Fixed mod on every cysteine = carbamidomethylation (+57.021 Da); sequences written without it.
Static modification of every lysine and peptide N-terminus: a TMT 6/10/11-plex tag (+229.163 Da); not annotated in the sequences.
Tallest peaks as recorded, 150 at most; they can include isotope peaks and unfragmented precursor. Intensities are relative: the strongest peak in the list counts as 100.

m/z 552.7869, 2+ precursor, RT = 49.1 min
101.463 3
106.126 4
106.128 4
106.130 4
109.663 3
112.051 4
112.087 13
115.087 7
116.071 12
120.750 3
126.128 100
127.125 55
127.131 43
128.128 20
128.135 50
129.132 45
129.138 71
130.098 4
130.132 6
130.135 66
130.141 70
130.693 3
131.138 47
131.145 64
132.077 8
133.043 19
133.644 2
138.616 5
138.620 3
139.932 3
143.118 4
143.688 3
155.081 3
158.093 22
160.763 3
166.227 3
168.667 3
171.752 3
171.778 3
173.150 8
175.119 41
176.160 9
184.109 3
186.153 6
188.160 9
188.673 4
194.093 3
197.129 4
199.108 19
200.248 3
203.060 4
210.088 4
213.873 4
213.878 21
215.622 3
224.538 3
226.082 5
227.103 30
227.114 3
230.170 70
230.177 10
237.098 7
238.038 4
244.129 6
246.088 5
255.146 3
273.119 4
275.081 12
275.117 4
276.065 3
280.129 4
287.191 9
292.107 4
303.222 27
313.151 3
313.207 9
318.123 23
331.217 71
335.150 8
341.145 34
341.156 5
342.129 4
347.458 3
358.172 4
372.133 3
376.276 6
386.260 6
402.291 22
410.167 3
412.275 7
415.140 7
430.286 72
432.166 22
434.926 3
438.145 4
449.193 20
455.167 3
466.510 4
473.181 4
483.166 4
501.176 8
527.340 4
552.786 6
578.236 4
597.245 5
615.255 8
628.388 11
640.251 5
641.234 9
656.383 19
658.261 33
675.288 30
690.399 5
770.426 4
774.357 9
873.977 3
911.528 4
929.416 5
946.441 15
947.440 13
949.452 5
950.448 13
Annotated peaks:
mz,ion
335.150,y3 +TNT
449.193,y4 +N
578.236,y5 +E
675.288,y6 +P
774.357,y7 +V
331.217,b1 +T
430.286,b2 +V
527.340,b3 +P
656.383,b4 +E
770.426,b5 +N
318.123,y3-NH3
432.166,y4-NH3
658.261,y6-NH3
412.275,b2-H2O
303.222,a1
402.291,a2
628.388,a4
552.786,prec++
341.145,PEN internal
230.170,intact tag
126.128,tag reporter
127.125,tag reporter
127.131,tag reporter
128.128,tag reporter
128.135,tag reporter
129.132,tag reporter
129.138,tag reporter
130.132,tag reporter
130.135,tag reporter
130.141,tag reporter
131.138,tag reporter
131.145,tag reporter
Possible peptides:
  TVPENTNT	high, 85%
Calculated mass: 1103.5662 Da | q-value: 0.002 | Neutral mass: 1103.559 Da | Cleavage: one end was not made by the enzyme | Order not shown by the fragments: T6-T8

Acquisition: Material from Drosophila melanogaster was analysed. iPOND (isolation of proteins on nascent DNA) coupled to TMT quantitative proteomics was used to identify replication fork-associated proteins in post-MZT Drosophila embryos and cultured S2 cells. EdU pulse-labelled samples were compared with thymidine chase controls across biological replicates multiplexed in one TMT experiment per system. Experimental condition: material: whole embryos; time: 3-5 h after egg laying (post-MZT); extract: iPOND streptavidin pull-down of EdU-labelled nascent chromatin; multiplexed conditions: EdU pulse and thymidine chase replicates. Protein cleavage by trypsin. Fragment ions were generated by HCD.